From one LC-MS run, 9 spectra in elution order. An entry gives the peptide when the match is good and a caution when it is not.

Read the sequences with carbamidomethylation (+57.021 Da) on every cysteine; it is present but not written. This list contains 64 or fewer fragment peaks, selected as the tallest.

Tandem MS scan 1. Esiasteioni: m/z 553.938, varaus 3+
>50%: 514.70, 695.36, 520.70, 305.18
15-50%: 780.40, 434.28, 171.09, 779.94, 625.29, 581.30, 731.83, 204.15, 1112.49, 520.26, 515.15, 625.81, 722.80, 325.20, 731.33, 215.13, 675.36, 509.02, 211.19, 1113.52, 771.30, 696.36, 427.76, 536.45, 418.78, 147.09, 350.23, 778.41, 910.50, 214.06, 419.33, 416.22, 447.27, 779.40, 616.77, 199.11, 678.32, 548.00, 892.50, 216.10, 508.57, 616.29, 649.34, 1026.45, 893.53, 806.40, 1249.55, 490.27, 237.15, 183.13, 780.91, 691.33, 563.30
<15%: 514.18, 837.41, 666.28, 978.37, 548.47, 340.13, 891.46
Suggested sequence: TPLVHSDSQNFETGK
Confidence: almost certain
Modifications: none | Calculated monoisotopic mass: 1658.7900 Da
Peak labels:
- y1, 147.09
- a2, 171.09
- b2, 199.11
- y2, 204.15
- y3, 305.18
- y4-H2O, 416.22
- b8(2+), 419.33
- y4, 434.28
- y14(3+), 520.70
- y5-H2O, 563.30
- y5, 581.30
- y11-H2O(2+), 616.29
- y11(2+), 625.29
- b12(2+) or y6-NH3, 678.32
- y6, 695.36
- y6+i, 696.36
- y13(2+), 731.83
- y14(2+), 779.94
- y7-NH3, 806.40
- b8, 837.41
- y8, 910.50
- y10, 1112.49
- y10+i, 1113.52
- y11, 1249.55

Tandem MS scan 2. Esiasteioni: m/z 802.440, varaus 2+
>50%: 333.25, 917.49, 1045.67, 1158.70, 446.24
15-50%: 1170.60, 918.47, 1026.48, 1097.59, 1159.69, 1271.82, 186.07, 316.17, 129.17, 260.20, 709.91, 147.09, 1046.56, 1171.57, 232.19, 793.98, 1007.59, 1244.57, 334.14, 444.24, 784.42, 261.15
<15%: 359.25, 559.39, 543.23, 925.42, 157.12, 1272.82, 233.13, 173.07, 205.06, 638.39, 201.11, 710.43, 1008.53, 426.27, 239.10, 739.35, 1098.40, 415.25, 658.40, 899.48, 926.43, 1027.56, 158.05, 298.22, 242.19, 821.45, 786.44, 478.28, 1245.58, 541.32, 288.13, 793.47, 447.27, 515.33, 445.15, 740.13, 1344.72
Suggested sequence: NAFIIKPENSTELK
Confidence: almost certain
Modifications: none | Calculated monoisotopic mass: 1602.8617 Da
Peak labels:
- y1-H2O, 129.17
- y1, 147.09
- b2, 186.07
- y2-H2O, 242.19
- y2, 260.20
- b3-NH3, 316.17
- b3, 333.25
- b4, 446.24
- b4+i, 447.27
- b5-H2O, 541.32
- b5, 559.39
- y12(2+), 709.91
- b7, 784.42
- precursor-H2O(2+), 793.47
- y8-H2O, 899.48
- y8, 917.49
- y8+i, 918.47
- y9, 1045.67
- y9+i, 1046.56
- b10-NH3, 1097.59
- b10-NH3+i, 1098.40
- y10, 1158.70
- y10+i, 1159.69
- y11, 1271.82
- y11+i, 1272.82
- b12, 1344.72

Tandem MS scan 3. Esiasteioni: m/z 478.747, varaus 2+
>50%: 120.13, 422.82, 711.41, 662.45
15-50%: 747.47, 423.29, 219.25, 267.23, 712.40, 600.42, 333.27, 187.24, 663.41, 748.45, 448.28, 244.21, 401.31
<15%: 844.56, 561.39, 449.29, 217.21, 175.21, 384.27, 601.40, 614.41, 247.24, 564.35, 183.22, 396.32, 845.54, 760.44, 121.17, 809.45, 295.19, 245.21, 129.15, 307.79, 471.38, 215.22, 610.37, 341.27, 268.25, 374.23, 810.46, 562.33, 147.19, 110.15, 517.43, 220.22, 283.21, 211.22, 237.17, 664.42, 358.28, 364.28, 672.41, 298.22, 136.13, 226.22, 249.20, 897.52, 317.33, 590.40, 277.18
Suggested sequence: FFTLDTGR
Confidence: almost certain
Modifications: none | Calculated monoisotopic mass: 955.4763 Da
Peak labels:
- y1, 175.21
- y2-NH3, 215.22
- a2, 267.23
- b2-H2O, 277.18
- b2, 295.19
- y3, 333.27
- b3, 396.32
- y4, 448.28
- y5, 561.39
- y5+i, 562.33
- y6, 662.45
- y6+i, 663.41
- y7, 809.45

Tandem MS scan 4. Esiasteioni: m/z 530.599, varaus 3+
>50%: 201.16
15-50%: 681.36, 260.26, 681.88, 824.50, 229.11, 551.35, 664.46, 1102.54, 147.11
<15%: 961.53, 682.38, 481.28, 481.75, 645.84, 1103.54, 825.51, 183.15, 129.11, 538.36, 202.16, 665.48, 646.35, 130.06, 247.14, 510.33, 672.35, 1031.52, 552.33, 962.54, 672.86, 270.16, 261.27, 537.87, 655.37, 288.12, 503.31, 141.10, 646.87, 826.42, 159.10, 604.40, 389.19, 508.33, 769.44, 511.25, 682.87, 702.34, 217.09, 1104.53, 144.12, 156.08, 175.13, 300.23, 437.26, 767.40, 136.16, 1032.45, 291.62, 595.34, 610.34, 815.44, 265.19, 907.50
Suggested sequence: DLASELHGYTGADIK
Confidence: almost certain
Modifications: none | Calculated monoisotopic mass: 1588.7733 Da
Peak labels:
- y1-H2O, 129.11
- immonium Y, 136.16
- y1, 147.11
- a2, 201.16
- b2, 229.11
- y2, 260.26
- b3, 300.23
- y9(2+), 481.28
- y5, 503.31
- y10(2+), 537.87
- y6, 604.40
- y12(2+), 645.84
- y13(2+), 681.36
- y7, 767.40
- y8, 824.50
- y8+i, 825.51
- y9, 961.53
- y9+i, 962.54

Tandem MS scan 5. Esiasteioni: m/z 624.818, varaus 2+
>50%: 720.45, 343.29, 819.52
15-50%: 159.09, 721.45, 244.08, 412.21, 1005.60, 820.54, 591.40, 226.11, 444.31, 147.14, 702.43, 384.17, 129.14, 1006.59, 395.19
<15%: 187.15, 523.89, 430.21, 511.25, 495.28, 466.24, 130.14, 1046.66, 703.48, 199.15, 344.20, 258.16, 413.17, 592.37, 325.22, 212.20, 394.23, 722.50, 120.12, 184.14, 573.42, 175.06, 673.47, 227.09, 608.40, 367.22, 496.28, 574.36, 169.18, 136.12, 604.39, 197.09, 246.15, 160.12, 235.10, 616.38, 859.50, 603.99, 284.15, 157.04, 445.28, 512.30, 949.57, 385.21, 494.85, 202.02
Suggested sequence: ENWVEFTPVK
Confidence: almost certain
Modifications: none | Calculated monoisotopic mass: 1247.6186 Da
Peak labels:
- immonium F, 120.12
- y1-H2O, 129.14
- y1, 147.14
- immonium W, 159.09
- b2-H2O, 226.11
- b2, 244.08
- y2, 246.15
- y3-H2O, 325.22
- y3, 343.29
- b3-H2O, 412.21
- b3, 430.21
- y4, 444.31
- y4+i, 445.28
- b4-H2O, 511.25
- y5-H2O, 573.42
- y5, 591.40
- y5+i, 592.37
- y6-H2O, 702.43
- y6-H2O+i, 703.48
- y6, 720.45
- y6+i, 721.45
- y7, 819.52
- y7+i, 820.54
- y8, 1005.60
- y8+i, 1006.59

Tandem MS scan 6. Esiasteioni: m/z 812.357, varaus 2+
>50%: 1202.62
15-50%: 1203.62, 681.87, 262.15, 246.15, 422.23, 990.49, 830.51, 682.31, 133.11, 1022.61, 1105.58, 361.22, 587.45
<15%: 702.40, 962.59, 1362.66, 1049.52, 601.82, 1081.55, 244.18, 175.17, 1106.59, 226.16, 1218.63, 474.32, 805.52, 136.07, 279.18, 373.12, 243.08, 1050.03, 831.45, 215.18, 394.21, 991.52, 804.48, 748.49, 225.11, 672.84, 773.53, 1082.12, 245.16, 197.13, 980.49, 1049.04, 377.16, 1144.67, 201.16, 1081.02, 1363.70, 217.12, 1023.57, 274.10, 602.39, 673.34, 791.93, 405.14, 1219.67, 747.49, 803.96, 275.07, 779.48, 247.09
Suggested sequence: FNCPDCGADLIWR
Confidence: almost certain
Modifications: only the fixed ones | Calculated monoisotopic mass: 1622.6970 Da
Peak labels:
- y1, 175.17
- b2-H2O, 244.18
- b2, 262.15
- y2, 361.22
- a3, 394.21
- b3-NH3, 405.14
- b3, 422.23
- y3, 474.32
- y4, 587.45
- y10(2+), 601.82
- y11-H2O(2+), 672.84
- y11(2+), 681.87
- y5, 702.40
- y6, 773.53
- y7, 830.51
- y7+i, 831.45
- y8, 990.49
- y8+i, 991.52
- y9, 1105.58
- y9+i, 1106.59
- y10, 1202.62
- y10+i, 1203.62
- y11, 1362.66
- y11+i, 1363.70

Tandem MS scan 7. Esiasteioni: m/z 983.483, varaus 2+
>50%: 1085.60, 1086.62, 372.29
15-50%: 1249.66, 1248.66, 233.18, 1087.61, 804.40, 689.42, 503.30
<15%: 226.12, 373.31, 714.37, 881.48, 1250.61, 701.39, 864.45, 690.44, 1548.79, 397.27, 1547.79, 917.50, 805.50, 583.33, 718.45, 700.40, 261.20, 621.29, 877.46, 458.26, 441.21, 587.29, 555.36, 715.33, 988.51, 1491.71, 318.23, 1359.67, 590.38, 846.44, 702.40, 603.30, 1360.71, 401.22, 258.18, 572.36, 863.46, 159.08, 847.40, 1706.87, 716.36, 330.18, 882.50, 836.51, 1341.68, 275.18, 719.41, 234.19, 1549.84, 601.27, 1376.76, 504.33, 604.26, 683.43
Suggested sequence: FIGTGNQYPAIDWMPQK
Confidence: almost certain
Modifications: none | Calculated monoisotopic mass: 1964.9455 Da
Peak labels:
- immonium W, 159.08
- a2, 233.18
- y2-NH3, 258.18
- b2, 261.20
- y2, 275.18
- b3, 318.23
- y3, 372.29
- y3+i, 373.31
- b4-H2O, 401.22
- b5-H2O, 458.26
- y4, 503.30
- y4+i, 504.33
- b6-H2O, 572.36
- b6, 590.38
- y5, 689.42
- b7-H2O, 700.40
- b7-NH3, 701.39
- b7-NH3+i, 702.40
- b7, 718.45
- b7+i, 719.41
- y6, 804.40
- y6+i, 805.50
- b8-H2O, 863.46
- b8-NH3, 864.45
- b8, 881.48
- b8+i, 882.50
- y7, 917.50
- y8, 988.51
- y9, 1085.60
- y9+i, 1086.62
- y10, 1248.66
- a12, 1249.66
- y11-NH3, 1359.67
- y11-NH3+i, 1360.71
- y11, 1376.76
- y13, 1547.79
- y13+i, 1548.79

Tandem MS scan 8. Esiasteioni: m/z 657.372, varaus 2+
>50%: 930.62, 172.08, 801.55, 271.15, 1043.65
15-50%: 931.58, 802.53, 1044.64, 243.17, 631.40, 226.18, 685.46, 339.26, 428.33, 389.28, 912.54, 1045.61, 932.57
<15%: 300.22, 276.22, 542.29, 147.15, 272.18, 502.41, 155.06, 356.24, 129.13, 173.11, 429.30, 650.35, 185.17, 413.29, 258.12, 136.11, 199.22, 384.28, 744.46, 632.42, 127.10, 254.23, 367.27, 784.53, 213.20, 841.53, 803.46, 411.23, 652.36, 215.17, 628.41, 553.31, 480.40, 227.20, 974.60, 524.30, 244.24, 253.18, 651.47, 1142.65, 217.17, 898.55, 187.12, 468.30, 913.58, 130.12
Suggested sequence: GNVLEGIELLEK
Confidence: almost certain
Modifications: none | Calculated monoisotopic mass: 1312.7238 Da
Peak labels:
- y1-H2O, 129.13
- y1, 147.15
- b2-NH3, 155.06
- b2, 172.08
- a3, 243.17
- b3-H2O, 253.18
- b3-NH3, 254.23
- b3, 271.15
- y2, 276.22
- a4, 356.24
- b4-NH3, 367.27
- b4, 384.28
- y3, 389.28
- y4, 502.41
- b6-NH3, 553.31
- y5, 631.40
- y5+i, 632.42
- y6, 744.46
- y7-NH3, 784.53
- y7, 801.55
- y7+i, 802.53
- y8-H2O, 912.54
- y8, 930.62
- y8+i, 931.58
- y9, 1043.65
- y9+i, 1044.64
- y10, 1142.65

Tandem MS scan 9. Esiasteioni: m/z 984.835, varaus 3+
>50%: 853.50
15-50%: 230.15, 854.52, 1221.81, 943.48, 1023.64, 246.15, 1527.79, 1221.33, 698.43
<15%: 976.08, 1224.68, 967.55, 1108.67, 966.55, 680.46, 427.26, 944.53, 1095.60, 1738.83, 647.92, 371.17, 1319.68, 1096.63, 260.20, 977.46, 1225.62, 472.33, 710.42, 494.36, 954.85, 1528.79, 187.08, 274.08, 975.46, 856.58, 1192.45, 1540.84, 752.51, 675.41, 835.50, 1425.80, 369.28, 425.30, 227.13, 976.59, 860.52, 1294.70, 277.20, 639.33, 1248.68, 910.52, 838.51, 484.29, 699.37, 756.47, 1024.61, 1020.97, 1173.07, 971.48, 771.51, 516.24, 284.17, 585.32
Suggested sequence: LSYLIEHEFIIKNTDGETTLSANSEK
Confidence: about even
Peak labels:
- b4-H2O(2+), 230.15
- y8(2+), 425.30
- b7-H2O, 838.51
- b7, 856.58
- b8-H2O, 967.55
- y18-H2O(2+), 975.46
- y20-H2O(2+), 1108.67
- y21-H2O(2+), 1173.07

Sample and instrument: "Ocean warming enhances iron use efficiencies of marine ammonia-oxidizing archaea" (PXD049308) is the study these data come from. The sample comes from Nitrosopumilus maritimus SCM1. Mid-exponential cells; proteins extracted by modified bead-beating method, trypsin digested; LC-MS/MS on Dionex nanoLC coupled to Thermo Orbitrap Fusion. The sample: strain: SCM1; material: whole cells; medium: trace metal clean medium with 1 mM ammonia. Digest: trypsin. The experiment used Orbitrap Fusion as its mass spectrometer. Fragment m/z values are accurate only to about 0.5.